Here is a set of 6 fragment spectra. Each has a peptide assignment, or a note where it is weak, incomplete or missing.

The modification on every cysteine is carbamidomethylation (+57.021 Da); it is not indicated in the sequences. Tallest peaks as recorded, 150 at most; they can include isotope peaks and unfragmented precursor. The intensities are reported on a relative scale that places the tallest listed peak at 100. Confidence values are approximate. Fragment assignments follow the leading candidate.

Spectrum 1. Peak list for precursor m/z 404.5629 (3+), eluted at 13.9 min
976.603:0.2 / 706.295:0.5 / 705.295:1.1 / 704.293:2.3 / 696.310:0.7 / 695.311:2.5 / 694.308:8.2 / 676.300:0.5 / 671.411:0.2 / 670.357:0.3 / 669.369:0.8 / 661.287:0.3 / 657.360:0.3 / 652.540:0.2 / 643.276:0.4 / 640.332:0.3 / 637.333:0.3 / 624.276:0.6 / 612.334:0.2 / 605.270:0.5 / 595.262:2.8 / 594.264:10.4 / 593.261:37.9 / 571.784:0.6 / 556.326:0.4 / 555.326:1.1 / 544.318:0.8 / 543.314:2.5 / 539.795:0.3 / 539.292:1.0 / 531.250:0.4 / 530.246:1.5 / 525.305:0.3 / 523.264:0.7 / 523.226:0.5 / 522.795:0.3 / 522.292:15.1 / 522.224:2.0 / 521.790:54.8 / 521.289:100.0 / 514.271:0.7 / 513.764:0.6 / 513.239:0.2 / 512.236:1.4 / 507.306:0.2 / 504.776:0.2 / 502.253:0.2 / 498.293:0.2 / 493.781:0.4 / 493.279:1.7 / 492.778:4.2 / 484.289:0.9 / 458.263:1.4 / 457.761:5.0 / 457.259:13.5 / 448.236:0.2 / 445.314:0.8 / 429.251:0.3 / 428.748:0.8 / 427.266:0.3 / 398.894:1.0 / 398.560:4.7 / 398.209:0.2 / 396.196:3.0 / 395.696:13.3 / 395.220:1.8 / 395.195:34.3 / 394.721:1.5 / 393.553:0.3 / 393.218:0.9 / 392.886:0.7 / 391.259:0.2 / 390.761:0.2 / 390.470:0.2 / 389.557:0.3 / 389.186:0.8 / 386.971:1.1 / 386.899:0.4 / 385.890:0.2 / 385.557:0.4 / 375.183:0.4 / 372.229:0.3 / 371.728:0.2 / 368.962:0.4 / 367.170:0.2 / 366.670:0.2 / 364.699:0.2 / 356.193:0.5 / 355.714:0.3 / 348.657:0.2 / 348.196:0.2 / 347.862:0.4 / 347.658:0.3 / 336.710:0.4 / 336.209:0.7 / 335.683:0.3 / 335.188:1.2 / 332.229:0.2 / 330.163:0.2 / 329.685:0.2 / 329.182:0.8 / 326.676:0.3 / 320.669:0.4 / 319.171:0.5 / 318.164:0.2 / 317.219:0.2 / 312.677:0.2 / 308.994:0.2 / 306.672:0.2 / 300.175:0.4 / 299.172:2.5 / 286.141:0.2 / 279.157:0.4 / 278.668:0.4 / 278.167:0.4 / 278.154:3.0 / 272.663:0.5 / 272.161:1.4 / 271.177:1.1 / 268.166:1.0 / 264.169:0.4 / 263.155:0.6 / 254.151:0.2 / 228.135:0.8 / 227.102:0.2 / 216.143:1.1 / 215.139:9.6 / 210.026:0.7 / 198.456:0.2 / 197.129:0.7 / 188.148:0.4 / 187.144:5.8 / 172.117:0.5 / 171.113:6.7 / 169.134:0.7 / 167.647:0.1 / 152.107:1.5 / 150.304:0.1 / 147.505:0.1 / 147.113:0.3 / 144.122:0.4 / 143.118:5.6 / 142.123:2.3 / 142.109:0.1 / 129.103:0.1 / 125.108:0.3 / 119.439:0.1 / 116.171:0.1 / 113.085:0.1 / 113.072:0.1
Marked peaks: y1-H2O (129.10), a2 (143.12), a2 M+1 (144.12), y1 (147.11), b2 (171.11), b2 M+1 (172.12), int(PE) (227.10), b3 (228.14), a4 (271.18), b4 (299.17), b4 M+1 (300.18), y3 (332.23), y6^2+ (336.21), y6^2+ M+1 (336.71), y11^3+ (347.86), y11^3+ M+1 (348.20), b5 (356.19), y12^3+ (385.56), y12^3+ M+1 (385.89), p-H2O^3+ (398.56), p-H2O^3+ M+1 (398.89), y8^2+ (428.75), y8^2+ M+1 (429.25), y4 (445.31), y9^2+ (457.26), y9^2+ M+1 (457.76), y9^2+ M+2 (458.26), y10^2+ (492.78), y10^2+ M+1 (493.28), y10^2+ M+2 (493.78), y11^2+ (521.29), y11^2+ M+1 (521.79), y11^2+ M+2 (522.29), y11^2+ M+3 (522.80), b7-H2O (523.26), int(PEIGK) (525.31), y6 (671.41)
Peptide matches:
1. GLGAGANPEIGKK: good
Backbone bonds with an ion: 9 of 12; Order not shown by the fragments: A6-N7, P8-E9, G11-K12

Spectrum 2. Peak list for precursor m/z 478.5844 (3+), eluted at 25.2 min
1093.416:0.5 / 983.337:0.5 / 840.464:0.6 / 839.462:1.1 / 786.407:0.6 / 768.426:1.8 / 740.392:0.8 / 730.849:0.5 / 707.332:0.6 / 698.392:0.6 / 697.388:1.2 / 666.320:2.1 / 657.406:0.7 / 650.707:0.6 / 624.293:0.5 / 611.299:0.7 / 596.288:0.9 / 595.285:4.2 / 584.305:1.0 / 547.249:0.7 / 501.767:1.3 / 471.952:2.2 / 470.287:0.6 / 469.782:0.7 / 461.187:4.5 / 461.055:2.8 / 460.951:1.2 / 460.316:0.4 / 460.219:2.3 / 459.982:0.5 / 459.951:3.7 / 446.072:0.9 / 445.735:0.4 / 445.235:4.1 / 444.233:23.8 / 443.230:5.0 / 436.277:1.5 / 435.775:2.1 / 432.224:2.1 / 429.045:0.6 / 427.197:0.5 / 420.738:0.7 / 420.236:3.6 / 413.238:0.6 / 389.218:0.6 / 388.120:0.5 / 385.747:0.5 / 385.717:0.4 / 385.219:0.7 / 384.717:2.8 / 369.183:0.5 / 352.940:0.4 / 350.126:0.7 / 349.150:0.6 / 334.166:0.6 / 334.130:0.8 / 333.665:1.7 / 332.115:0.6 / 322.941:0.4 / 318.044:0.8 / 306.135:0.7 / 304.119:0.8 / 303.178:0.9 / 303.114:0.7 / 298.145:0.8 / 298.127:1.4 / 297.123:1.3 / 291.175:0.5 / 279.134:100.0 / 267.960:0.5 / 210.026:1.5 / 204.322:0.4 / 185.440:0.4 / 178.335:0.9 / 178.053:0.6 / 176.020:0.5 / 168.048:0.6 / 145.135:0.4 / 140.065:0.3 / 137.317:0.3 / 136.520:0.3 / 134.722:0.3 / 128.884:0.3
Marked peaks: y4^2+ (298.15), y2 (303.18), y5^2+ (333.67), y5^2+ M+1 (334.17), y6^2+ (369.18), y3 (432.22), b5 (584.31), y4 (595.29), y4 M+1 (596.29), y10^2+ (611.30), y5 (666.32), b6 (697.39), b6 M+1 (698.39), b7 (768.43), b8 (839.46), b8 M+1 (840.46)
Peptide matches:
1. VINQELAAYEQR: good
Backbone bonds with an ion: 7 of 11; Protein: GTPase Obg (obg, Q99TK9); Residues: 260-271; Order not shown by the fragments: V1-I2, N3-E5, Q11-R12

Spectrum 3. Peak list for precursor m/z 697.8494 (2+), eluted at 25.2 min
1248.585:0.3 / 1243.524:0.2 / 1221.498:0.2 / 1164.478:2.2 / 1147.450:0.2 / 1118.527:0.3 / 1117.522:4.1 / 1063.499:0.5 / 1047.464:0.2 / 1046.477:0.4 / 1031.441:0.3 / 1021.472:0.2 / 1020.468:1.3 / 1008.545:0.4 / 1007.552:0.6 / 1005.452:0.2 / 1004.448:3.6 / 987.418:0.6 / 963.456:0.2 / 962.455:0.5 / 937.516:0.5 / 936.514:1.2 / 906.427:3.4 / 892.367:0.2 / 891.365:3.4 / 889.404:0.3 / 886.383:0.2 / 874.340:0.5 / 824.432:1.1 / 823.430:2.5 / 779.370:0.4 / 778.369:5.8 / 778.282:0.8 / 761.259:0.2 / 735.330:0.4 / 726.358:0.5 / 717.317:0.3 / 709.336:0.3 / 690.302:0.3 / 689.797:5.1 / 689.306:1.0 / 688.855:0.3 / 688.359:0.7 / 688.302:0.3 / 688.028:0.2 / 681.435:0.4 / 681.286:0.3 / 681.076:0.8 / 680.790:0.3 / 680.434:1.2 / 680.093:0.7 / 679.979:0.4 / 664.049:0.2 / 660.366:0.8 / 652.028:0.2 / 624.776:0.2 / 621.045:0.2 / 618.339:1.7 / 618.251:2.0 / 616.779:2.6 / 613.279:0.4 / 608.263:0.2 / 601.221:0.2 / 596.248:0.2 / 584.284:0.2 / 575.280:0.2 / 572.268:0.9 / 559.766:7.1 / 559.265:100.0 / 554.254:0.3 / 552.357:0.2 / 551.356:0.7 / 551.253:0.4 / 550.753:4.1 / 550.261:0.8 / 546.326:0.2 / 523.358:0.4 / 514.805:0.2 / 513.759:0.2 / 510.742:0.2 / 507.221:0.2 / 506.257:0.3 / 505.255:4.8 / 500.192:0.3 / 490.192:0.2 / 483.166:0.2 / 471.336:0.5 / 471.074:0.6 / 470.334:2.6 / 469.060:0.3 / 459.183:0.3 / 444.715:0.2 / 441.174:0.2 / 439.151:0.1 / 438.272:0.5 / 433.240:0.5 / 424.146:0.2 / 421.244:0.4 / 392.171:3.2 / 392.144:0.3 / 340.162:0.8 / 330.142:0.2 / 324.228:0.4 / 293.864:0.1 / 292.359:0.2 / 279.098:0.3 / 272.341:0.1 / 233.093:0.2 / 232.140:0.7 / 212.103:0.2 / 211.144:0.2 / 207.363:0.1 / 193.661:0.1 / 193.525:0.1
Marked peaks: y4 (433.24), b5-H2O (441.17), b5 (459.18), y5 (546.33), b6-H2O (554.25), b6 (572.27), y6 (660.37), b7-H2O (717.32), b7 (735.33), y7 (823.43), y7 M+1 (824.43), y8 (936.51), y8 M+1 (937.52), b9 (962.46), b9 M+1 (963.46), y9 (1007.55), b10-NH3 (1046.48), b10 (1063.50), b12 (1248.59)
Peptide matches:
1. SGDQAIYNITGQK: tentative

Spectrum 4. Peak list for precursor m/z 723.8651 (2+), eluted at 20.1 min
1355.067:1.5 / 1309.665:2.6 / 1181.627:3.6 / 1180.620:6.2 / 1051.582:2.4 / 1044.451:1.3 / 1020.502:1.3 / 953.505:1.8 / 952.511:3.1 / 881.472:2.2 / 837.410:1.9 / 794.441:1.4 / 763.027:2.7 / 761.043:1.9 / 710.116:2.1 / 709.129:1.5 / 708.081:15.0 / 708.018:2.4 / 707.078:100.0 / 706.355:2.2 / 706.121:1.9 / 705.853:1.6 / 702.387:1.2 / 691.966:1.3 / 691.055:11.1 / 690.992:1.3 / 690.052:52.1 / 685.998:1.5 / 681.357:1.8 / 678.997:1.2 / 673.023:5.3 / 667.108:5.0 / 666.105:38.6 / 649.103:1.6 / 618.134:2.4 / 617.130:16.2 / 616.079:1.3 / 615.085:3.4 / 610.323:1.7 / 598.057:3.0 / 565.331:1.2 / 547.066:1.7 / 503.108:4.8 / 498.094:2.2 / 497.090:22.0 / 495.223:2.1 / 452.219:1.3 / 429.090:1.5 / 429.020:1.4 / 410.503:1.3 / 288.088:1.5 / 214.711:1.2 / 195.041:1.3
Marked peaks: b4 (495.22), y6 (610.32), y7 (681.36), y8 (794.44), b8 (837.41), y9 (881.47), y10 (952.51), y11 (1051.58), y12 (1180.62), y12 M+1 (1181.63), y13 (1309.67)
Peptide matches:
1. HEEVASLAAAGYTK: good
Backbone bonds with an ion: 8 of 13; Order not shown by the fragments: A9-K14

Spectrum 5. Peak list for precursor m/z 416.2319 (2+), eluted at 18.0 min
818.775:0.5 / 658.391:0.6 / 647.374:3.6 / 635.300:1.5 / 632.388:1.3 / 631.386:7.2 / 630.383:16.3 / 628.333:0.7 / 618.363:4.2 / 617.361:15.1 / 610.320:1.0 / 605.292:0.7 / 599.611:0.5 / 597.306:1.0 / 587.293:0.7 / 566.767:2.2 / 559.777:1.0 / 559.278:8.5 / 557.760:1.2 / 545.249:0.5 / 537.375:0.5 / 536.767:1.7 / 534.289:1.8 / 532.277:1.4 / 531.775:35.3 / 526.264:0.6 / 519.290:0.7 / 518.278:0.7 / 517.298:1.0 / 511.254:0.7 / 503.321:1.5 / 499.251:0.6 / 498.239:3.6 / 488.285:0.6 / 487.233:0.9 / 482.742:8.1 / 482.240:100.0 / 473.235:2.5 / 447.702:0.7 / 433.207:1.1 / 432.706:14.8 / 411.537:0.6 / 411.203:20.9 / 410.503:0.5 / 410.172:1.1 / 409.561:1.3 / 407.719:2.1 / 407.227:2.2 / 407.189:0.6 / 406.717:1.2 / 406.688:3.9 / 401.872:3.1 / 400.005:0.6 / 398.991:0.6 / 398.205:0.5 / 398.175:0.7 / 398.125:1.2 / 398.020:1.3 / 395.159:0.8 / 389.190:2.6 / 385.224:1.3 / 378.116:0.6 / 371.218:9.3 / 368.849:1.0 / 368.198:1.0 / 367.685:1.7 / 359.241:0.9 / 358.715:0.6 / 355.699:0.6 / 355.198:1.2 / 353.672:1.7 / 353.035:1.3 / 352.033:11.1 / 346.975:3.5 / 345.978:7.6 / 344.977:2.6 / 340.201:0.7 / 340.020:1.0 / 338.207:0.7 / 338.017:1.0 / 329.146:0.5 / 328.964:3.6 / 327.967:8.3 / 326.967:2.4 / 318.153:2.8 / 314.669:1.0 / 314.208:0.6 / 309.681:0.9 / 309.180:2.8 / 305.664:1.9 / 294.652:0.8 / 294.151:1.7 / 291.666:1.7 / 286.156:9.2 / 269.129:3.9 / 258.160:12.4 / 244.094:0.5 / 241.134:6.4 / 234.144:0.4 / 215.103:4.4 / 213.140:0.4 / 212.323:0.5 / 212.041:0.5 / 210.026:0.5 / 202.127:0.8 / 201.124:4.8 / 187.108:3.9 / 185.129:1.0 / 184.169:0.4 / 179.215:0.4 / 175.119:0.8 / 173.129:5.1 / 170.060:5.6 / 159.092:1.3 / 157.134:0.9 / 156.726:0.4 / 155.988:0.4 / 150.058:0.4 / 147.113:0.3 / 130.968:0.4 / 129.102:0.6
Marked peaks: y1-H2O (129.10), y1 (147.11), a2 (187.11), b2 (215.10), y2 (234.14), y6^2+ (309.18), y6^2+ M+1 (309.68), b3 (329.15), y7^2+ (358.72), p-H2O^2+ (407.23), p-NH3^2+ (407.72), b5 (499.25), y5 (503.32), y6 (617.36), y6 M+1 (618.36)
Peptide matches:
1. DVNGLVSK: fair

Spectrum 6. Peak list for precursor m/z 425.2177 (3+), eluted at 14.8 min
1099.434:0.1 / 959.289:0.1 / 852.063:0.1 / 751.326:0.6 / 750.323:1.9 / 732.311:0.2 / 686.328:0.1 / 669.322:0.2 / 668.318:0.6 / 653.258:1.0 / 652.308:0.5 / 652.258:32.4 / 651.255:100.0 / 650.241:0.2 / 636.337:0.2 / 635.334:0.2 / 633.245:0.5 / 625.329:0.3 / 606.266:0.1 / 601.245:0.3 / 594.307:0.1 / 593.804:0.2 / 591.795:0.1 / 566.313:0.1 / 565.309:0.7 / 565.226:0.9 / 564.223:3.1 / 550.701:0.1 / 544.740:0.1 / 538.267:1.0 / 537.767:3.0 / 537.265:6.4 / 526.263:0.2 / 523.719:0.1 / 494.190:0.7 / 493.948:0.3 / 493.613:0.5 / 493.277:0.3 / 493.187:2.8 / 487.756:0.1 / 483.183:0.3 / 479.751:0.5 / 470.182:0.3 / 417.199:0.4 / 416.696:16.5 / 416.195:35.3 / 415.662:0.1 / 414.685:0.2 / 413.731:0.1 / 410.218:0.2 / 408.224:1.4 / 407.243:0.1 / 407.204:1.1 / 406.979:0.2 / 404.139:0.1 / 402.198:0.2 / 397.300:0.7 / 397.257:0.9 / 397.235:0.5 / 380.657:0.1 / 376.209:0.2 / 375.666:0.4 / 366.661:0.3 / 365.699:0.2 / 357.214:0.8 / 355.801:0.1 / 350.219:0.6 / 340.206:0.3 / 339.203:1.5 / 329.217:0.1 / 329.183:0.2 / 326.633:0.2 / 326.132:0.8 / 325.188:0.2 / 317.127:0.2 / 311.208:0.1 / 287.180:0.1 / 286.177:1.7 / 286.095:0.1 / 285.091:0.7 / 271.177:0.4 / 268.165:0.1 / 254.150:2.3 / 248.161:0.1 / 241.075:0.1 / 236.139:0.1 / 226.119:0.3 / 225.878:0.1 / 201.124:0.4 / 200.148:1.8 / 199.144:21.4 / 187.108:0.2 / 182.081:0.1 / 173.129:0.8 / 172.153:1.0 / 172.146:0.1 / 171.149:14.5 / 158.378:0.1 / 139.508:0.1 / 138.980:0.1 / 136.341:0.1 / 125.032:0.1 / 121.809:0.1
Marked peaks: a2 (173.13), b2 (201.12), y6^2+ (365.70), y7-NH3^2+ (413.73), y8^2+ (479.75), y9^2+ (537.27), y9^2+ M+1 (537.77), y9^2+ M+2 (538.27), y10^2+ (593.80), y10^2+ M+1 (594.31), y5-H2O (625.33)
Peptide matches:
1. SLDDISENKPR: tentative

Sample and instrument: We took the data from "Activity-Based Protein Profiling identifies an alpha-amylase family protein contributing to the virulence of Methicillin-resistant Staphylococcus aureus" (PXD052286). The sample was prepared from Staphylococcus aureus. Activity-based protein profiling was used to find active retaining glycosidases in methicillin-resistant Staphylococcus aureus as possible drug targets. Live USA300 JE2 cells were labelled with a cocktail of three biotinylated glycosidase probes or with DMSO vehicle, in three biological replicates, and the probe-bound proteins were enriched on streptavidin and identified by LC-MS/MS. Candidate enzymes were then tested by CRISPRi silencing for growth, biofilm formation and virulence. Live cells labelled with biotinylated probes (2 µM) or DMSO, lysed in RIPA, streptavidin enrichment, on-bead trypsin digestion, C18 cleanup; nanoLC C18 60 min gradient, Orbitrap Exploris 480 DDA Top20; Proteome Discoverer 2.5. Recorded for this sample: strain: USA300 JE2; material: cells; medium: tryptic soy agar with 100 mM MgCl2; time: 24 h growth; extract: streptavidin enrichment of probe-labelled proteins. Digestion enzyme: trypsin. Spectra were acquired by CID fragmentation.